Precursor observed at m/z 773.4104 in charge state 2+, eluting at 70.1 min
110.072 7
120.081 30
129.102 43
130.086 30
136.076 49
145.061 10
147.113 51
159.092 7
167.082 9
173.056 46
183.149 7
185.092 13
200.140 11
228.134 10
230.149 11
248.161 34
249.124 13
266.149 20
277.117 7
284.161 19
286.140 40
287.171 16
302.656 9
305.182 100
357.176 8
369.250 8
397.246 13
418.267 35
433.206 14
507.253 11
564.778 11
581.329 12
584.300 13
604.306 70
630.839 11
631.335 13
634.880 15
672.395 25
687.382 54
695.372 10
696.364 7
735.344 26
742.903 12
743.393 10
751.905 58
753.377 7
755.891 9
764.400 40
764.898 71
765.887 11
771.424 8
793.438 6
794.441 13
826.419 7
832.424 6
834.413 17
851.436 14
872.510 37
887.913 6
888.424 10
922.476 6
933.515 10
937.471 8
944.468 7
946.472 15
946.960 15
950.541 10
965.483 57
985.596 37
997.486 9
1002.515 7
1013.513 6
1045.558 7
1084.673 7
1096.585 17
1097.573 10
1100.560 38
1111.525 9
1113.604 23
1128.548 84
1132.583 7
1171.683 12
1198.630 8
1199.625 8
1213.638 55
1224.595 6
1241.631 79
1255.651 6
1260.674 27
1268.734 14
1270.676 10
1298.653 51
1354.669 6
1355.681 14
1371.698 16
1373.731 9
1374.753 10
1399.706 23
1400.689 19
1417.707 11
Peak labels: {"y1 +K": 147.113, "y2 +T": 248.161, "y3 +G": 305.182, "y4 +I": 418.267, "y5 +Y": 581.329, "y6 +N": 695.372, "y7 +V": 794.441, "y8 +R": 950.541, "y9 +Y": 1113.604, "y10 +F": 1260.674, "y10^2": 630.839, "y11^2 +L": 687.382, "b1 +(carb)-E": 173.056, "b2 +L": 286.140, "b3 +F": 433.206, "b6 +YRV": 851.436, "b7 +N": 965.483, "b8 +Y": 1128.548, "b8^2": 564.778, "b9 +I": 1241.631, "b10 +G": 1298.653, "b11 +T": 1399.706, "y1-H2O": 129.102, "y1-NH3": 130.086, "y2-H2O": 230.149, "y3-H2O": 287.171, "y8-NH3": 933.515, "y9-NH3": 1096.585, "b5-NH3": 735.344, "b6-NH3": 834.413, "b8-NH3": 1111.525, "b9-NH3": 1224.595, "a1": 145.061, "a8": 1100.560, "a9": 1213.638, "a11": 1371.698, "precursor-H2O^2": 764.400, "precursor-NH3^2": 764.898, "imm(F)": 120.081, "imm(Y)": 136.076, "y10^2 13C": 631.335}
Best candidate: (carb)-ELFYRVNYIGTK
Confidence: confident
Modifications: carbamylation on the N-terminus
Calculated mass: 1544.7987 Da
Intensity explained: 63%
Backbone bonds with an ion: 11 of 11
Observed mass: 1544.806 Da

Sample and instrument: The sample was sourced from Homo sapiens. The enzyme used for digestion was trypsin. The peptide ions were fragmented by HCD.